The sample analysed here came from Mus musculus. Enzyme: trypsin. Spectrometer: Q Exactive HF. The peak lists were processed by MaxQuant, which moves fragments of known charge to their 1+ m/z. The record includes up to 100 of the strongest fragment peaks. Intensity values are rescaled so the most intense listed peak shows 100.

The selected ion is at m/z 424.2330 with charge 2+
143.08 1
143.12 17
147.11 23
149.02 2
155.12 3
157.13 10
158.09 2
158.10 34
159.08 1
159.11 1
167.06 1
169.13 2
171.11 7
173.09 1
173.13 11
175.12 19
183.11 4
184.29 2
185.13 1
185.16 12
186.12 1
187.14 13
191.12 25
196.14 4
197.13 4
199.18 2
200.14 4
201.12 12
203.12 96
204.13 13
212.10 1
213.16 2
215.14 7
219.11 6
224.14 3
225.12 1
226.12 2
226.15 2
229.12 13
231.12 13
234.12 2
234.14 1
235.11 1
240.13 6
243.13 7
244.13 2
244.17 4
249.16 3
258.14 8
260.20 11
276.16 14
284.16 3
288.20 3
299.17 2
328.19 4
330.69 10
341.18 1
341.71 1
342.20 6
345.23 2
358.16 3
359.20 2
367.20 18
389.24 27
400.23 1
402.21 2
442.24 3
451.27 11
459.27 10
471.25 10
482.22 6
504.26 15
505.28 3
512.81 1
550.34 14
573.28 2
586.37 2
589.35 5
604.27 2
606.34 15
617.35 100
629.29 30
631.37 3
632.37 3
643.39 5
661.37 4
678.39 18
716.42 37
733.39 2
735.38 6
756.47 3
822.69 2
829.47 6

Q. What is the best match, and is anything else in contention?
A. MVLDLEK - 0.99

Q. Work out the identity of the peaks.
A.
y(1): 147.11
y(2): 276.16
y(3): 389.24
y(4): 504.26
y(5): 617.35
y(6): 716.42
b(2): 231.12
y(2)-H2O: 258.14
a(2): 203.12
int(VLD): 328.19
int(LDL): 342.20
int(DLE): 358.16
int(LDLE): 471.25

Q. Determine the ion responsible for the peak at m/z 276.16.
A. What appears at m/z 276.16 is y(2), namely the last 2 residues (EK), charge 1+.

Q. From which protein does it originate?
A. Pre-mRNA-splicing factor SYF2 (Syf2, Q9D198), residues 181 to 187.

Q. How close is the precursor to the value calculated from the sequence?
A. The calculated m/z comes out at 424.2333, for an error of -0.8 ppm.

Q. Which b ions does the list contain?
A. b2.